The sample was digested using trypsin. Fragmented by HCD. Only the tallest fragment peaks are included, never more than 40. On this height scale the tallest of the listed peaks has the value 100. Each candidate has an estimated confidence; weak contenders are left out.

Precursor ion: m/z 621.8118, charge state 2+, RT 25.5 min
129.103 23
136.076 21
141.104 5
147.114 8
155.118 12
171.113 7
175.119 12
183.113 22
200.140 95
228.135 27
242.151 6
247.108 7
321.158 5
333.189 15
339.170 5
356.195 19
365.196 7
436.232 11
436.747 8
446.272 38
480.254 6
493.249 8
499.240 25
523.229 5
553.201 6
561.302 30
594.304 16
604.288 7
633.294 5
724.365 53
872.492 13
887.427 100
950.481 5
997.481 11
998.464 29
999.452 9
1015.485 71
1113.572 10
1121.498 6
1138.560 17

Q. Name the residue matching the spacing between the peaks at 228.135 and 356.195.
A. The difference is 128.060, which corresponds to glutamine (Q), residue mass 128.059.

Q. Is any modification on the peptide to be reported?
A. None.

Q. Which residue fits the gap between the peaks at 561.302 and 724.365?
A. Peak-to-peak difference 163.063; matches tyrosine (Y), residue mass 163.063.

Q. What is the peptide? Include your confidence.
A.
1) NLQYYDLSAR	0.99

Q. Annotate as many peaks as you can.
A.
175.12  y1
333.19  y3
446.27  y4
561.30  y5
724.37  y6
887.43  y7
1015.49  y8
228.14  b2
356.20  b3
998.46  y8-17
499.24  y8-18^2
339.17  b3-17
200.14  a2
242.15  LQ internal
136.08  Imm-Y

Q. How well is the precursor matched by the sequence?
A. Compared with the calculated m/z (621.8093), the error amounts to +4.0 ppm.

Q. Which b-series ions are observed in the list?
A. b2 and b3.

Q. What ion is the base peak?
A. The signal at m/z 887.427 is annotated y7: the last 7 residues (YYDLSAR), charge 1+.